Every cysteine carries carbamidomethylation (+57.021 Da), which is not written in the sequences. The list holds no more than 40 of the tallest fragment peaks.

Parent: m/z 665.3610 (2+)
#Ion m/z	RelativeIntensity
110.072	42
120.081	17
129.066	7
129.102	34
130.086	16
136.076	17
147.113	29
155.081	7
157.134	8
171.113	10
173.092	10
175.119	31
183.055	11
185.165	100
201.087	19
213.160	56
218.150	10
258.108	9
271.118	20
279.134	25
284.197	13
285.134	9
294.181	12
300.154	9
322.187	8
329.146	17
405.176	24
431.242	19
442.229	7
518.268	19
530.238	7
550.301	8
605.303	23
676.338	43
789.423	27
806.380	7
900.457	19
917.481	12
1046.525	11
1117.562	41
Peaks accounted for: 110.072 is immonium H, 120.081 is immonium F, 129.102 is y1-H2O, 130.086 is y1-NH3, 147.113 is y1, 171.113 is int. VA, 173.092 is int. AE-CO, 185.165 is a2, 201.087 is int. AE, 213.160 is b2, 258.108 is int. EQ, 284.197 is b3, 285.134 is int. HF, 294.181 is y2, 300.154 is int. VAE, 329.146 is int. AEQ, 431.242 is y3, 442.229 is int. AEQL, 518.268 is y4, 605.303 is y5, 676.338 is y6, 789.423 is y7, 900.457 is y8-NH3, 917.481 is y8, 1046.525 is y9, 1117.562 is y10
Likeliest peptide: IVAEQLASSHFK
P(correct): 99%
Modified residues: none
Molecular formula: C60H96N16O18
Bond coverage: 10 of 11
Precursor neutral mass: 1328.707 Da
Residues the ladder does not order: I1-V2

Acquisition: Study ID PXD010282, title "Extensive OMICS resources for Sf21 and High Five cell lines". Species in the dataset: Spodoptera frugiperda and Trichoplusia ni. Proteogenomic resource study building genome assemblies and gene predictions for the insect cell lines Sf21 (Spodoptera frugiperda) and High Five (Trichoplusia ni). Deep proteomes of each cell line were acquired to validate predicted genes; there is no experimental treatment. Conditions of this sample: strain: Sf21; material: cells; extract: tryptic peptides, high pH reversed-phase prefractionated; method: MaxQuant Andromeda peak list, HCD FTMS. The sample was digested using trypsin. Fragment m/z values are singly charged equivalents where a charge could be assigned, and as recorded otherwise.